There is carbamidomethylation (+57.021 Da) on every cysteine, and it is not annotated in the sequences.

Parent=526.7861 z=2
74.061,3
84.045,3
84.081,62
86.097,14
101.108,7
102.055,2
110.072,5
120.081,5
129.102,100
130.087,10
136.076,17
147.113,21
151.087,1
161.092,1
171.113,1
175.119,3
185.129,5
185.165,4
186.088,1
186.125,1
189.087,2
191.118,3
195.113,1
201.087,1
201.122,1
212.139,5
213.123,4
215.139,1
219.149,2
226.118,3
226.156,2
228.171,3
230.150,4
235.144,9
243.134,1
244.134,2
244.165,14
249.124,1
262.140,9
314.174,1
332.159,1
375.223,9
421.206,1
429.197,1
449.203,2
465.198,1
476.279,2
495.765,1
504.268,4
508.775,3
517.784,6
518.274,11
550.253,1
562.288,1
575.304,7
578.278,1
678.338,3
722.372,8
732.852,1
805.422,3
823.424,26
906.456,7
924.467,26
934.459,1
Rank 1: KTTFAELDK
Match probability: 0.99
Modified residues: none; Molecular formula: C47H77N11O16; Monoisotopic mass: 1051.5550 Da; Share of listed intensity explained: 78%; Cleavages seen: 8 of 8; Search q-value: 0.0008; Neutral mass: 1051.558 Da; Order not fixed by the main ion series: none
Identified fragments: y1 (147.11); y2 (262.14); y3 (375.22); y4 (504.27); y5 (575.30); y6 (722.37); y7 (823.42); y8 (924.47); b2 (230.15); b8 (906.46); y1-18 (129.10); y1-17 (130.09); b2-18 (212.14); b2-17 (213.12); b3-17 (314.17); a1 (101.11); parent-18(2+) (517.78); parent-17(2+) (518.27); AE internal (201.09); EL-28 internal (215.14); EL internal (243.13); TF internal (249.12); TTFA internal (421.21); AELD internal (429.20); TFAE internal (449.20); Imm-T (74.06); Imm-E-18 (84.05); Imm-K-17 (84.08); Imm-L/I (86.10); Imm-E (102.06); Imm-F (120.08)

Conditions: Enzymatic digestion was performed using trypsin.